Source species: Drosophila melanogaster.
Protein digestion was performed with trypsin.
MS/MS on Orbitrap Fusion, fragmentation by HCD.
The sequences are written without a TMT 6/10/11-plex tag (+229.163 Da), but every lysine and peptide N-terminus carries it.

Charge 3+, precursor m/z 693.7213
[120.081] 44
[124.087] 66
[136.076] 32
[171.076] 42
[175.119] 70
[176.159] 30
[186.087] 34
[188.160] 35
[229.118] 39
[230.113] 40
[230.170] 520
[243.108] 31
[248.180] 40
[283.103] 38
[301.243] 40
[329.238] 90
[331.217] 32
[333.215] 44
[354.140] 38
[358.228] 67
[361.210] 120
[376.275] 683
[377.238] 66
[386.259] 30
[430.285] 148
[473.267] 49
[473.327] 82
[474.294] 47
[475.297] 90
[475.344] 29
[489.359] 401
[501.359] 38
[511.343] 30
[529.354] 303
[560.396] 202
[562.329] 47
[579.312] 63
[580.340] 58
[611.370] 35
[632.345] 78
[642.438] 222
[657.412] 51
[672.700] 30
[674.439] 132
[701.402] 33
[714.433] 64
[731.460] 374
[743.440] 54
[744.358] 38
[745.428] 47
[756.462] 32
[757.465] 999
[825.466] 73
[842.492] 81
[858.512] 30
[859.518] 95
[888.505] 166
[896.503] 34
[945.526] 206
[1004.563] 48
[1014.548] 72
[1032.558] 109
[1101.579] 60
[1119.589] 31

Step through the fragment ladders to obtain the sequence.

Precursor m/z = 693.7213, charge = 3+, neutral mass = 2078.142 Da.

y ions: C-terminus first, starting mass water plus a proton (19.018):
y1 376.275: +357.257 = K(+229.16)
y2 489.359: +113.084 = L/I
y3 560.396: +71.037 = A
y4 674.439: +114.043 = N
y5 731.460: +57.021 = G
y6 859.518: +128.058 = Q
From the last y ion up to MH+: 1219.63 = an open gap

In the b series, reading runs from the N-terminus and begins at a proton (1.007):
b1 329.238: +328.231 = V with the terminal +229.16
b2 430.285: +101.047 = T
b3 529.354: +99.069 = V
b4 642.438: +113.084 = L/I
b5 757.465: +115.027 = D
b6 888.505: +131.040 = M
b7 945.526: +57.021 = G
b8 1032.558: +87.032 = S
b9 1119.589: +87.031 = S

The complement of y 859.518 lies 101.05 from b 1119.589: T

The peptide comes out as VTVLDMGSSTQGNAIK, calculated mass 2078.145 Da. Note that the steps do not separate L from I.

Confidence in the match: near certain, 99%
Ions assigned: 376.275 = y1 | 489.359 = y2 | 560.396 = y3 | 674.439 = y4 | 731.460 = y5 | 859.518 = y6 | 329.238 = b1 | 430.285 = b2 | 529.354 = b3 | 642.438 = b4 | 757.465 = b5 | 888.505 = b6 | 945.526 = b7 | 1032.558 = b8 | 1119.589 = b9 | 657.412 = y4-NH3 | 714.433 = y5-NH3 | 842.492 = y6-NH3 | 511.343 = b3-H2O | 1014.548 = b8-H2O | 1101.579 = b9-H2O | 301.243 = a1 | 501.359 = a3 | 1004.563 = a8 | 186.087 = internal QG | 229.118 = internal LD | 230.113 = internal TQ | 243.108 = internal GNA | 230.170 = tag ion